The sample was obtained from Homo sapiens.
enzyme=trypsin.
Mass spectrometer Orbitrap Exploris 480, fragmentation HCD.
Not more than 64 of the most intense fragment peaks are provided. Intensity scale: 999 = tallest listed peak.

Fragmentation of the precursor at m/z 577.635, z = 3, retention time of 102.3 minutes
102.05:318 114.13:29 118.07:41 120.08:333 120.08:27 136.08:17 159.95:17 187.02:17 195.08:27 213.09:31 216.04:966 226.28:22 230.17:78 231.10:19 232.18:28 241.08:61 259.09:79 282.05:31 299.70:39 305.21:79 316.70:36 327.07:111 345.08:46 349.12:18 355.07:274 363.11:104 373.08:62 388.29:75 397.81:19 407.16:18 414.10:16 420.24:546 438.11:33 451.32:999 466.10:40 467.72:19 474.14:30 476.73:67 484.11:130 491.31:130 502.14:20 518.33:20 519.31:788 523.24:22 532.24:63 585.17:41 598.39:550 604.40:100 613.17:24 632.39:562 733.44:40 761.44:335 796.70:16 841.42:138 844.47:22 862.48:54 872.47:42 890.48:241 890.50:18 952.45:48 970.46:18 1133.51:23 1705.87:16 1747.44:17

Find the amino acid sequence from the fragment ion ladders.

The precursor has m/z 577.635 and charge 3+, which gives a neutral mass of 1729.883 Da.

y series, read from the C-terminus, beginning at water plus a proton (19.018):
y1 451.32: +432.30 = K(+304.21)
y2 598.39: +147.07 = F
y3 841.42: +243.03 = Y(+79.97)
y4 970.46: +129.04 = E
Between the last y ion and the whole peptide (MH+): 760.43 = a stretch that the mass alone does not identify

Take a proton (1.007) as the start and read the b series from the N-terminus:
b1 420.24: +419.23 = D with the terminal +304.21
b2 519.31: +99.07 = V
b3 632.39: +113.08 = L/I
b4 761.44: +129.05 = E
b5 890.48: +129.04 = E
b6 1133.51: +243.03 = Y(+79.97)
Taking water and the last b ion from MH+ leaves 579.37 = a gap that could be F + K(+304.21)

Assigned peptide (tmtpro)-DVIEEY(ph)FK(tmtpro), theoretical mass 1729.883 Da. Note that the steps do not separate L from I.

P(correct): 0.99
Labelled peaks: y1 +K(tmtpro) at 451.32; y2 +F at 598.39; y2++ at 299.70; y3 +Y(ph) at 841.42; y4 +E at 970.46; b1 +(tmtpro)-D at 420.24; b2 +V at 519.31; b3 +I at 632.39; b4 +E at 761.44; b5 +E at 890.48; b6 +Y(ph) at 1133.51; y4-H2O at 952.45; y4-H2O++ at 476.73; b5-H2O at 872.47; a2 at 491.31; a3 at 604.40; a4 at 733.44; a5 at 862.48; EE-CO internal at 231.10; EE-H2O internal at 241.08; EE internal at 259.09; EY(ph)-CO internal at 345.08; EY(ph)-H2O internal at 355.07; EY(ph) internal at 373.08; imm E at 102.05; imm F at 120.08; imm Y at 136.08; imm Y(ph) at 216.04; cleaved tag at 305.21